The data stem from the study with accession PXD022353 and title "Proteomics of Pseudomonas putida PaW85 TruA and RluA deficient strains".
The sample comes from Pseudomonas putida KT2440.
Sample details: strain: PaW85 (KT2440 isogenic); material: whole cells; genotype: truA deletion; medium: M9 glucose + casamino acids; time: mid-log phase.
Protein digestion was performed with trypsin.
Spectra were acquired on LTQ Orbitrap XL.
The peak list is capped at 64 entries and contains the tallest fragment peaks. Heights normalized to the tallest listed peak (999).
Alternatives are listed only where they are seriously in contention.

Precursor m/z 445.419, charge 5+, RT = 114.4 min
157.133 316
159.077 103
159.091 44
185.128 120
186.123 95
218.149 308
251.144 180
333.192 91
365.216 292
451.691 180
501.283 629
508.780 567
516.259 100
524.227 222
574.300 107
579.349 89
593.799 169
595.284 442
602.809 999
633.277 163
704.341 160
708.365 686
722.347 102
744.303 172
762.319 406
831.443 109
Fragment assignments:
* 218.149 = y2 +AK
* 365.216 = y3 +F
* 579.349 = y5 +TL
* 831.443 = y7 +DH
* 508.780 = y9++ +GK
* 574.300 = y10++ +M
* 602.809 = y11++ +G
* 159.077 = b2 +GT
* 593.799 = y11-H2O++
* 451.691 = b9-H2O++
* 186.123 = internal GK
First choice: GTEFHAGYGVGMGKDHTLFAK, highly likely
Mods: none | Chemical formula: C100H147N27O29S | Calculated mass: 2222.0579 Da | Bonds covered: 8 of 20 | Precursor neutral mass: 2222.059 Da